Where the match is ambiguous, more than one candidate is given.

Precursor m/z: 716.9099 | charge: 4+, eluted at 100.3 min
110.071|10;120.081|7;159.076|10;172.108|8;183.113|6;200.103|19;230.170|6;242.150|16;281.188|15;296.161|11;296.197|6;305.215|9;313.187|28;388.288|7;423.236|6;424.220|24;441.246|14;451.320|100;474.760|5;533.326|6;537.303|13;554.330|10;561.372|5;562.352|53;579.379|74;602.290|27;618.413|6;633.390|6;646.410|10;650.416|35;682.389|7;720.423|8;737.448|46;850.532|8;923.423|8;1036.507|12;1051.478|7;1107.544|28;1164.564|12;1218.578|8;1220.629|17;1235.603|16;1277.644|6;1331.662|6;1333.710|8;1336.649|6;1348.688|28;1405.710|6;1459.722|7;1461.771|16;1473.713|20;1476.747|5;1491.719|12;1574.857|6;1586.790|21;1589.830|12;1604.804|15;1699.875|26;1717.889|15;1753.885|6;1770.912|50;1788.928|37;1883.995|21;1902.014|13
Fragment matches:
110.07 imm. H
159.08 int. SA
172.11 a(2)
200.10 b(2)
242.15 int. LQ
296.16 b(3)-NH3
305.22 tag ion
313.19 b(3)
423.24 b(4)-H2O
424.22 b(4)-NH3
441.25 b(4)
451.32 y(1)
537.30 b(5)-NH3
554.33 b(5)
561.37 y(2)-H2O
562.35 y(2)-NH3
579.38 y(2)
633.39 y(3)-NH3
650.42 y(3)
682.39 b(6)
720.42 y(4)-NH3
737.45 y(4)
850.53 y(5)
1336.65 b(13)-H2O
1473.71 b(14)-H2O
1491.72 b(14)
1586.79 b(15)-H2O
1604.80 b(15)
1699.88 b(16)-H2O
1717.89 b(16)
1770.91 b(17)-H2O
1788.93 b(17)
1884.00 b(18)-H2O
1902.01 b(18)
Ranked matches: {"QALQLQGDDANSLHLLALLLSAQK[TMTpro]": "secure, 99%"}
PTMs: a TMTpro tag on K24 | Calculated monoisotopic mass: 2863.6092 Da | Precursor mass error: +0.5 ppm | Backbone bonds with an ion: 15 of 23 | Protein match: Tetratricopeptide repeat protein 7B (Ttc7b, A0A8I6A7F1) | Protein positions: 540-563 | Species: Rattus norvegicus | Measured neutral mass: 2863.610 Da | Residues whose order the peaks leave open: Q1-A2, G7-H14

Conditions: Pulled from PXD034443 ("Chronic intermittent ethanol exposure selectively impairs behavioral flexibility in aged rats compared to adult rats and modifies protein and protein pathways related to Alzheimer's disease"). Sample species: Rattus norvegicus. Experimental condition: material: hippocampus; time: young adult (8 weeks old at start); tmt mix: ethanol gavage and water gavage rats; fraction: 11. The digestion used trypsin. MS used: Q Exactive HF.